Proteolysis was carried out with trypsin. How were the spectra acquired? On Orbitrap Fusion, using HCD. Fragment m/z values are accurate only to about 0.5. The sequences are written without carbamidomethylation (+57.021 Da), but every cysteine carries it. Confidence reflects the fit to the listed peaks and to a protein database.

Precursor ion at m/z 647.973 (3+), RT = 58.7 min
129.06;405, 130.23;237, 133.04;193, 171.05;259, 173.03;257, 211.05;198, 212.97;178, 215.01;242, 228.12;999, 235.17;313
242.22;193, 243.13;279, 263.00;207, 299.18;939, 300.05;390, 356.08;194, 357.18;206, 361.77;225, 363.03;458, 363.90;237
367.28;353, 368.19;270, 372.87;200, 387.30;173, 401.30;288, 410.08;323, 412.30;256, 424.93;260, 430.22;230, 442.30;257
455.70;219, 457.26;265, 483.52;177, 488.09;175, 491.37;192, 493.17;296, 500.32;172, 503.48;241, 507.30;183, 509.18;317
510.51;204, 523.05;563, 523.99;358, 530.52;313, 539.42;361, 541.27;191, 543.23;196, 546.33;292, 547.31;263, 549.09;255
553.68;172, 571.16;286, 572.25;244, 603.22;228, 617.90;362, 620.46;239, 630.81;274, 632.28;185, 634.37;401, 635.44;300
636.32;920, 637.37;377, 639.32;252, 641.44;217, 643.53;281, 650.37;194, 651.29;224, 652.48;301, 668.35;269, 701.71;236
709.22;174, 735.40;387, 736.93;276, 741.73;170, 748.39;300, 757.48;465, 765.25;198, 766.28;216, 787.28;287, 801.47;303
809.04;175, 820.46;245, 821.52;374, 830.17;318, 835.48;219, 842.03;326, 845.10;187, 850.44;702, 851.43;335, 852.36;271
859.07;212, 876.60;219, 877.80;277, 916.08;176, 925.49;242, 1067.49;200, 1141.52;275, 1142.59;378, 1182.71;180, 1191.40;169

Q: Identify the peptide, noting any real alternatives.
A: LNAIQNFGSM(+15.99)DVLCTDK
How sure: very high
Runners-up: n/a

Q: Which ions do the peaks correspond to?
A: [(129.06, "y1-H2O"), (228.12, "b2"), (299.18, "b3"), (412.30, "b4"), (543.23, "y9++"), (571.16, "y10++"), (636.32, "y5"), (637.37, "y5 isotope"), (735.40, "y6"), (801.47, "b7"), (850.44, "y7"), (851.43, "y7 isotope"), (1067.49, "y9-NH3"), (1141.52, "y10")]